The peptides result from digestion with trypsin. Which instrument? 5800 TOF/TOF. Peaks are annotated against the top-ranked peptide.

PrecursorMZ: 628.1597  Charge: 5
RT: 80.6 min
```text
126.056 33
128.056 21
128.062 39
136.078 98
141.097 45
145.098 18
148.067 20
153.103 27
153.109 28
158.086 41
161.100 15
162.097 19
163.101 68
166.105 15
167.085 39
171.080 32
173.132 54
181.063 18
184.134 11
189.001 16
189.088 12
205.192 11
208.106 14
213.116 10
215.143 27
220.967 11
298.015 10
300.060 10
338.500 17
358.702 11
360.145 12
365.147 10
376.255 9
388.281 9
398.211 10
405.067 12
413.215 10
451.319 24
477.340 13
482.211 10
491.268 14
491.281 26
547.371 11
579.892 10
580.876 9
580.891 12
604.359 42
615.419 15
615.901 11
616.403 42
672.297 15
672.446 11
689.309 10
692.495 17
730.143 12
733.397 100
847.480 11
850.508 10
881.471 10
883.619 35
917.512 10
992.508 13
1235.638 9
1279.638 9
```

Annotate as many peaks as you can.
733.397 -> b4 | 136.078 -> Y immonium | 604.359 -> b3 | 883.619 -> y2 | 491.281 -> b2 | 451.319 -> y1 | 992.508 -> b6 | 672.446 -> y6 2+ | 615.901 -> y5 2+ | 376.255 -> b1

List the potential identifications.
[+304.2054]-ADLEMQIESLTEELAYLK[+304.2054]K[+304.2054]
Assignment confidence: 99%

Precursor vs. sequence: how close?
Calculated m/z: 628.1574; error: +3.7 ppm.

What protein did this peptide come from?
Keratin, type I cytoskeletal 10 (KRT10, P13645, Homo sapiens), residues 267 to 285.

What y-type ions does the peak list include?
y1, y2, y5 and y6.